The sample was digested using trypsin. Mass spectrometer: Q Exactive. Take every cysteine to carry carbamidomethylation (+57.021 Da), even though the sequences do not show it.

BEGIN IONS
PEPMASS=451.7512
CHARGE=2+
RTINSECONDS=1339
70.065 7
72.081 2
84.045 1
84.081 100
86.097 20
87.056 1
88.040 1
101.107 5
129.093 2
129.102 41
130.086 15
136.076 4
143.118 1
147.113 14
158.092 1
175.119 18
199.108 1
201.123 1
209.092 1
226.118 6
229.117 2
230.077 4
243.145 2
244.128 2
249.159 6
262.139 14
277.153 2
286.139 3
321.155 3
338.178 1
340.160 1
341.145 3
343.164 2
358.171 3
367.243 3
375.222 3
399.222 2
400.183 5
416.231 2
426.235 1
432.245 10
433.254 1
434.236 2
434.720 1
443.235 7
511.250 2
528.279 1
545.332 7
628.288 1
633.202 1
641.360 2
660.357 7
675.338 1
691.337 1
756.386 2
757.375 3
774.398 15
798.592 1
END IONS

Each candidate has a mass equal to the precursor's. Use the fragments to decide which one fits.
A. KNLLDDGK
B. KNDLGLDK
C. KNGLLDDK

Result: B, KNDLGLDK. Series b and y, matched ions: 5 for A, 12 for B and 7 for C.

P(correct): 0.99
Fragment matches: imm(K-NH3) (84.081) | imm(L/I) (86.097) | imm(N) (87.056) | imm(D) (88.040) | a1 (101.107) | y1-H2O (129.102) | y1-NH3 (130.086) | y1 (147.113) | b2-NH3 (226.118) | b2 (243.145) | y2-H2O (244.128) | y2 (262.139) | int(DLG) (286.139) | b3-H2O (340.160) | b3-NH3 (341.145) | b3 (358.171) | y3 (375.222) | int(DLGL) (399.222) | int(NDLG) (400.183) | y4 (432.245) | precursor-NH3 2+ (443.235) | b5-NH3 (511.250) | b5 (528.279) | y5 (545.332) | b6 (641.360) | y6 (660.357) | b7 (756.386) | y7-NH3 (757.375) | y7 (774.398)